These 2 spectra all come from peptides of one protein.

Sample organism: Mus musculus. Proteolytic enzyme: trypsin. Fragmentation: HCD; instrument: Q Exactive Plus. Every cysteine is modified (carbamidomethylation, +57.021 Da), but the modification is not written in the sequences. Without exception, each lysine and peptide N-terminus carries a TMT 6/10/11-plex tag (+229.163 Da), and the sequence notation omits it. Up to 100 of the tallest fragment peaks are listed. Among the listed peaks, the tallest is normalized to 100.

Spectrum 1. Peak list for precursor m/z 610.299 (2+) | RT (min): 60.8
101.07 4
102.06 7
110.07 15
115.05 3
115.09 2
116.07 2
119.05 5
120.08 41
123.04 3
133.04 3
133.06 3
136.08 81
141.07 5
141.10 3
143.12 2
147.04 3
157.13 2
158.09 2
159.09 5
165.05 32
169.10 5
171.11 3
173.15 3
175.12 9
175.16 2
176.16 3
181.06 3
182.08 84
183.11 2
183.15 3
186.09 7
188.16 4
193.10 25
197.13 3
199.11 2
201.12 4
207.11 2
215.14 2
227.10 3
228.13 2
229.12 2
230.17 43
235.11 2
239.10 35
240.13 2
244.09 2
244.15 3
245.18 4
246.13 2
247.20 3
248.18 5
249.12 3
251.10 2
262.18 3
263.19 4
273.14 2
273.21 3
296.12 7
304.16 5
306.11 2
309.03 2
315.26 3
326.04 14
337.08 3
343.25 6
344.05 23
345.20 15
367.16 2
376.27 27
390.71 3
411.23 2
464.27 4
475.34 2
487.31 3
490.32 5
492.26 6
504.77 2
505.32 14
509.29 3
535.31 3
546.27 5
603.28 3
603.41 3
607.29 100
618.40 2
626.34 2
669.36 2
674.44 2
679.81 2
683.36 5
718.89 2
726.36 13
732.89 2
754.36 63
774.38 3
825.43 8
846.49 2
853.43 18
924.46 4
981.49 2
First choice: DFDFVAGGY
Confidence: 0.90
Peak identities: internal GG (115.05), immonium F (120.08), immonium Y (136.08), internal VA-CO (143.12), internal VA (171.11), y1+ (182.08), internal AGG (186.09), internal VAG (228.13), cleaved tag (230.17), y2+ (239.10), y3+ (296.12), b1+ (345.20), y4+ (367.16), a2+ (464.27), b2+ (492.26), b3+ (607.29), a4+ (726.36), b4+ (754.36), a5+ (825.43), b5+ (853.43), b6+ (924.46), b7+ (981.49)

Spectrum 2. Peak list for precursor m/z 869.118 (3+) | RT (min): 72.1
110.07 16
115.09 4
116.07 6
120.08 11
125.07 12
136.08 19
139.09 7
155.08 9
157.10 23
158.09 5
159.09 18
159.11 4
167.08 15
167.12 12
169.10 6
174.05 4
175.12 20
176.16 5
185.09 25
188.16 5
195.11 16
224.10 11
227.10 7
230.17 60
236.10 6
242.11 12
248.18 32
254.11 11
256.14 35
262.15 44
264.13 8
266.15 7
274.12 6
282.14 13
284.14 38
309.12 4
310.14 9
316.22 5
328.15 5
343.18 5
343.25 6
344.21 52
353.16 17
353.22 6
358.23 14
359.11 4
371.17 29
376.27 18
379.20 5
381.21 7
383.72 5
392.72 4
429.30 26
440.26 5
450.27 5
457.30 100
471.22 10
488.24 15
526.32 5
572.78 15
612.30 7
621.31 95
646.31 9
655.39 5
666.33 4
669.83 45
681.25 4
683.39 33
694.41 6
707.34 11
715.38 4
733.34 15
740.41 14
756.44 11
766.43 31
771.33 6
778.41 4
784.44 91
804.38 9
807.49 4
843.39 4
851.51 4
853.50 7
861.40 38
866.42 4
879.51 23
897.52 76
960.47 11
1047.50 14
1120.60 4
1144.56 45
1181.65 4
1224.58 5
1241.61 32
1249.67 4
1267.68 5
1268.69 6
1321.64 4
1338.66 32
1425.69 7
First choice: NLPETIPWSPPPSVGASGTPESR
Confidence: 0.99
Peak identities: internal VG (157.10), y1-NH3+ (158.09), immonium W (159.09), internal SP-H2O (167.08), internal PP-CO (167.12), y1+ (175.12), internal SP (185.09), internal PP (195.11), internal PE (227.10), cleaved tag (230.17), internal PW-CO (256.14), y2+ (262.15), internal SPP-H2O (264.13), internal WS (274.12), internal SPP (282.14), internal PW (284.14), internal PET-H2O (310.14), a1+ (316.22), internal PET (328.15), b1+ (344.21), internal PWS-H2O (353.16), internal PWS (371.17), internal SPPP (379.20), internal PPSV (381.21), a2+ (429.30), b2+ (457.30), y4-NH3+ (471.22), y4+ (488.24), y12++ (572.78), y13-H2O++ (612.30), y13++ (621.31), y6+ (646.31), a4+ (655.39), y14++ (669.83), b4+ (683.39), y7+ (733.34), a5+ (756.44), b5-H2O+ (766.43), b5+ (784.44), y8+ (804.38), y9-H2O+ (843.39), y9+ (861.40), b6-H2O+ (879.51), b6+ (897.52), y10+ (960.47), y11+ (1047.50), y12+ (1144.56), y13-NH3+ (1224.58), y13+ (1241.61), b9-H2O+ (1249.67), b9+ (1267.68), b9+ 13C (1268.69), y14-NH3+ (1321.64), y14+ (1338.66), y15+ (1425.69)

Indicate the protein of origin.
Serine/threonine-protein kinase N1 (Pkn1, P70268).

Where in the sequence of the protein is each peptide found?
NLPETIPWSPPPSVGASGTPESR (338-360), DFDFVAGGY (938-946).

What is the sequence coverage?
Residues covered: 32; residues in the protein: 946; coverage: 3%.